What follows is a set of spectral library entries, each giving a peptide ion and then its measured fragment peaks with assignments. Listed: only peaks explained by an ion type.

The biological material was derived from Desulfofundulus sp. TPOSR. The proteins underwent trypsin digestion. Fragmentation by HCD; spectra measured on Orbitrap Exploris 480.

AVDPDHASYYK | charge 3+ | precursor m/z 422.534
110.072,0.093 <imm. H> | 129.103,1.000 <y1-H2O> | 130.087,0.151 <y1-NH3> | 136.076,0.302 <imm. Y> | 143.119,0.894 <a2>
147.114,0.275 <y1> | 171.114,0.317 <b2> | 310.179,0.087 <y2> | 384.691,0.119 <y6++> | 481.725,0.081 <y8-H2O++>
490.729,0.549 <y8++> | 548.242,0.262 <y9++> | 560.275,0.076 <y4> | 631.311,0.144 <y5> | 768.380,0.146 <y6>
883.409,0.110 <y7>
Confidence: 99%